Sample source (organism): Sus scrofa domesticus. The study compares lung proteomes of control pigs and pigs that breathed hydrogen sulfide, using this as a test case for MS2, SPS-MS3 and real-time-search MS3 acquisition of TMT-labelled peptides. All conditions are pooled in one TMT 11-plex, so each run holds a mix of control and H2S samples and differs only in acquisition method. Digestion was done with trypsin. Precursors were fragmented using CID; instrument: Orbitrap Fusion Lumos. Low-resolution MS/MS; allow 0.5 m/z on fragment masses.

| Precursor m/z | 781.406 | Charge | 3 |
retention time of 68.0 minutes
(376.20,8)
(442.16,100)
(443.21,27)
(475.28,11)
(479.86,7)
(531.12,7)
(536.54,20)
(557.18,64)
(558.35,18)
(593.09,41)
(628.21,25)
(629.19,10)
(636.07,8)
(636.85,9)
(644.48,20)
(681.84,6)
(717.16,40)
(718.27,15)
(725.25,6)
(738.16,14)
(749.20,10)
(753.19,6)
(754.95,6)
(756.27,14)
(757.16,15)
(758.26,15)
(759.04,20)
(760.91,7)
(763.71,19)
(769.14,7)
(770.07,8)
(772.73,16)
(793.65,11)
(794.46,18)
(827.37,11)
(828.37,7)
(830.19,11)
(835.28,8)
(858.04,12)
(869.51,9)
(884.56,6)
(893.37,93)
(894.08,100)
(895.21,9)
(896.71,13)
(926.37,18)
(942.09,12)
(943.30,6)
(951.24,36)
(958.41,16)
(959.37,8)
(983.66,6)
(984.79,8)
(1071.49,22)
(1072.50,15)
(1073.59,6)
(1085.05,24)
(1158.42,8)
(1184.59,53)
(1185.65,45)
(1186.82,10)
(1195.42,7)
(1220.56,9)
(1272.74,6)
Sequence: [TMT6plex]-IAQSEAELISDEAQADPGLR [99%]
Mods: a TMT 6/10/11-plex tag on the N-terminus; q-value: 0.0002; Source protein: Unconventional myosin-VI (MYO6, Q29122); Position in protein: 1017-1036; Species: Sus scrofa; Observed mass: 2341.196 Da; Order not shown by the fragments: I1-A6, S10-E12, P17-R20
Fragment ions: y4 (442.16) | b15++ (893.37) | y5 (557.18) | b9 (1184.59) | b9 iso1 (1185.65) | b16++ (951.24) | y4 iso1 (443.21) | y6 (628.21) | b8 or y10 (1071.49) | y10++ or b8++ (536.54) | y5 iso1 (558.35) | b7 (958.41) | b5 or b12++ (758.26) | y14++ (757.16) | y7 (756.27) | b16-H2O++ (942.09) | b14++ (858.04) | y8 (827.37) | b7 iso1 (959.37) | y11 (1158.42) | y8 iso1 (828.37) | b15-H2O++ (884.56)